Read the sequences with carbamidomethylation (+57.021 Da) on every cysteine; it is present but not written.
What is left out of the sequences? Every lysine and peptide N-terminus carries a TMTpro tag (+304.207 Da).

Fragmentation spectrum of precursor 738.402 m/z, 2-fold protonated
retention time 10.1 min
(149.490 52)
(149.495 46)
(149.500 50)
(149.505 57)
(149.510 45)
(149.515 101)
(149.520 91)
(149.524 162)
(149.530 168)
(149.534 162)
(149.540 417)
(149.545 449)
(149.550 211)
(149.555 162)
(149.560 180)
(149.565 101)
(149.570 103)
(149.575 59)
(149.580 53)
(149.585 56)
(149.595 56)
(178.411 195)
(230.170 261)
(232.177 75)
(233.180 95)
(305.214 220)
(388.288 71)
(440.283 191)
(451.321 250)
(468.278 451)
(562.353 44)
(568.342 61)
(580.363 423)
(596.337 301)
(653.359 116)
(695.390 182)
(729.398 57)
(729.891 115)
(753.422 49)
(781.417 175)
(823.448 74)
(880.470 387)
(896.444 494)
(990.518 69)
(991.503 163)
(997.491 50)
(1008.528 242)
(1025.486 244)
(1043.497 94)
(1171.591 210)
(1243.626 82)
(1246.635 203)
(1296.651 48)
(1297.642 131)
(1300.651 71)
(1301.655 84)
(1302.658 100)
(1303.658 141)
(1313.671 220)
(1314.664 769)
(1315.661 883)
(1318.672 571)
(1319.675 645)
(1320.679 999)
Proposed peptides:
1. YQGQDEK: 99%
Modifications: only the fixed ones
Calculated mass: 1474.7913 Da
Matched intensity: 33%
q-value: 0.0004
Source protein: Torsin-1A-interacting protein 1 (TOR1AIP1, Q5JTV8)
Organism: Homo sapiens
Residues the ladder does not order: none
Peak identities: 896.444 b5, 468.278 b1, 580.363 y2, 880.470 y5, 596.337 b2, 451.321 y1, 1025.486 b6, 1008.528 y6, 305.214 cleaved tag, 440.283 a1, 695.390 y3, 781.417 b4, 991.503 y6-NH3, 653.359 b3, 729.891 parent-NH3^2, 823.448 y4, 990.518 y6-H2O, 568.342 a2, 729.398 parent-H2O^2, 997.491 a6, 753.422 a4, 562.353 y2-H2O

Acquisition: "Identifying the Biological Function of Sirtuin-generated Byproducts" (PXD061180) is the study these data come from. The sample is from Homo sapiens. The sample: strain: HCT116; material: cell lysate; extract: soluble fraction after 48-58 °C heat gradient; multiplexed treatments: water control, O-acetyl-ADP-ribose, ADP-ribose, nicotinamide, NAD, AMP (1 mM each). The peptides come from proteins digested with trypsin. MS/MS on Orbitrap Fusion Lumos, fragmentation by HCD.